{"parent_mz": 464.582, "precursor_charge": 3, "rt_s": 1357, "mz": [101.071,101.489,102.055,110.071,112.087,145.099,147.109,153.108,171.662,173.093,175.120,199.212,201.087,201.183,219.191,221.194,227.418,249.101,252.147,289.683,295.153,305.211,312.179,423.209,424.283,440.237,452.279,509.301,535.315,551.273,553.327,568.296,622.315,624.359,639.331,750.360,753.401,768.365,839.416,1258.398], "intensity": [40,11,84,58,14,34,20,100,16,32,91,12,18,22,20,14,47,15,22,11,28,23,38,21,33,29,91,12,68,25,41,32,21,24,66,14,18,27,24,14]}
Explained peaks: {"101.071": "immonium Q", "102.055": "immonium E", "110.071": "immonium H", "112.087": "immonium R-NH3", "145.099": "internal TA-CO", "173.093": "internal TA", "175.120": "y1", "201.087": "internal AE", "295.153": "y2-NH3", "305.211": "whole tag", "312.179": "y2", "423.209": "y3-NH3", "424.283": "a1", "440.237": "y3", "452.279": "b1", "535.315": "b2-H2O", "551.273": "y4-NH3", "553.327": "b2", "568.296": "y4", "622.315": "y5-NH3", "624.359": "b3", "639.331": "y5", "750.360": "y6-H2O", "753.401": "b4", "768.365": "y6", "839.416": "y7"}
Best candidate: [iTRAQ8plex]-FTAEAQQHR (very high)
PTMs: an iTRAQ 8-plex tag on the N-terminus; Chemical formula: C53[13C]7H94N19[15N]O18; Calculated monoisotopic mass: 1390.7260 Da; Backbone bonds with an ion: 8 of 8; Observed mass: 1390.724 Da; Order taken from the database: none

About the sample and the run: The sample was sourced from Capra hircus. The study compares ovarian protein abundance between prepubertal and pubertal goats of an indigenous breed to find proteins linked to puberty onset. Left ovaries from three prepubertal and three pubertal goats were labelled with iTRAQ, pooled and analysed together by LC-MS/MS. Experimental condition: strain: Anhui white goat; material: ovary; itraq mix: prepubertal and pubertal ovaries. Peptides were generated by digestion with trypsin. The measurements were made on Q Exactive HF.